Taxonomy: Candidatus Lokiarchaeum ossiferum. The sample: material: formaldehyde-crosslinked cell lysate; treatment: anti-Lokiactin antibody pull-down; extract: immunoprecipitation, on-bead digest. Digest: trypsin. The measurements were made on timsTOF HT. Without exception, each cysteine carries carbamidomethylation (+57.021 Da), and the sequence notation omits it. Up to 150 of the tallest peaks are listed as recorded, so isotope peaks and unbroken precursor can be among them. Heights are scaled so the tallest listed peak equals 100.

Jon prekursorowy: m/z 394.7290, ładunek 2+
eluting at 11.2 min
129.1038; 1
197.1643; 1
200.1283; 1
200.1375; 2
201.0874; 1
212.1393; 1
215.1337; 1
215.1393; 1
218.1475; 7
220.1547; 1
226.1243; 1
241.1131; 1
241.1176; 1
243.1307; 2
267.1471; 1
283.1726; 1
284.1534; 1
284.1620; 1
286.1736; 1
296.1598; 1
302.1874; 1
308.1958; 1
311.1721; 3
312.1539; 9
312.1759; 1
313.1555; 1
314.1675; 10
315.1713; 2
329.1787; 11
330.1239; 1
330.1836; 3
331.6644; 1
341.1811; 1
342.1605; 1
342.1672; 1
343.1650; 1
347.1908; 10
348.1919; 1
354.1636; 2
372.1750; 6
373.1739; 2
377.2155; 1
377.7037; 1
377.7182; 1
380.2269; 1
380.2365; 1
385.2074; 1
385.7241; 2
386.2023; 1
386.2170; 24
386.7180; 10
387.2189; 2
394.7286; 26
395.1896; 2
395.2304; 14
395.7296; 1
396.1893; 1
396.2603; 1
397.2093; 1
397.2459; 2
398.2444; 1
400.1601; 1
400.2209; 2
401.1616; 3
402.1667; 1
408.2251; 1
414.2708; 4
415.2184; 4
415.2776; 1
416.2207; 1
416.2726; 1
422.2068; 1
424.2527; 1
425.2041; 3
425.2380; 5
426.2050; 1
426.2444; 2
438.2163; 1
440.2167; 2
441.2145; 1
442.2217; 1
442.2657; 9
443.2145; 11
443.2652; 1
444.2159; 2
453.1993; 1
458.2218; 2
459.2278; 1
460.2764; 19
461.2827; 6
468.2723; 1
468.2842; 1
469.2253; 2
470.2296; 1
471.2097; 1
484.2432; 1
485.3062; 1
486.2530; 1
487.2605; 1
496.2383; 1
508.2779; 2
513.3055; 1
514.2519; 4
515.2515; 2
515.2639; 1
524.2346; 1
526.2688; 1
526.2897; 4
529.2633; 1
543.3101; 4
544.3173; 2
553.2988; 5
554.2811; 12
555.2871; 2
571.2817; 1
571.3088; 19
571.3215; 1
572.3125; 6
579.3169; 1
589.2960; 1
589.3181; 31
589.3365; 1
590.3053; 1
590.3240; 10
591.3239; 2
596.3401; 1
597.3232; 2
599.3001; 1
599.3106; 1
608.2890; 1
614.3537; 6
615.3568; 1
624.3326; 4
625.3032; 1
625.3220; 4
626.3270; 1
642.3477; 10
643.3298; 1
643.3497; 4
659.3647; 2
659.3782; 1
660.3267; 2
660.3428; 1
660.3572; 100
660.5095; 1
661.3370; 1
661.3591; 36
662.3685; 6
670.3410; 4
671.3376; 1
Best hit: KAELEAK [99%]
Mods: none
Elemental formula: C34H61N9O12
Calculated mass: 787.4440 Da
Precursor error: -0.7 ppm
Cleavages seen: 6 of 6
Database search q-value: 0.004
Protein: Uncharacterized protein (NEF87_004662, A0ABY6HXX8)
Observed mass: 787.443 Da
Residues whose order the peaks leave open: none
Assignments: 218.1475 = y2, 347.1908 = y3, 460.2764 = y4, 589.3181 = y5, 660.3572 = y6, 200.1375 = b2, 329.1787 = b3, 442.2657 = b4, 571.3088 = b5, 642.3477 = b6, 129.1038 = y1-H2O, 643.3298 = y6-NH3, 311.1721 = b3-H2O, 312.1539 = b3-NH3, 424.2527 = b4-H2O, 425.2380 = b4-NH3, 553.2988 = b5-H2O, 554.2811 = b5-NH3, 624.3326 = b6-H2O, 625.3220 = b6-NH3, 414.2708 = a4, 543.3101 = a5, 614.3537 = a6, 385.7241 = prec-H2O 2+, 386.2170 = prec-NH3 2+, 394.7286 = prec 2+, 201.0874 = internal-AE, 354.1636 = internal-ELE-H2O, 372.1750 = internal-ELE, 443.2145 = internal-AELE, 312.1759 = b3-H2O iso1, 313.1555 = b3-NH3 iso1, 330.1836 = b3 iso1, 348.1919 = y3 iso1, 386.7180 = prec-NH3 2+ iso1, 387.2189 = prec-NH3 2+ iso2, 395.2304 = prec 2+ iso1, 395.7296 = prec 2+ iso2, 415.2776 = a4 iso1, 426.2444 = b4-NH3 iso1, 443.2652 = b4 iso1, 444.2159 = internal-AELE iso1, 461.2827 = y4 iso1, 544.3173 = a5 iso1, 555.2871 = b5-NH3 iso1, 572.3125 = b5 iso1, 590.3240 = y5 iso1, 591.3239 = y5 iso2, 615.3568 = a6 iso1, 626.3270 = b6-NH3 iso1, 643.3497 = b6 iso1, 661.3591 = y6 iso1, 662.3685 = y6 iso2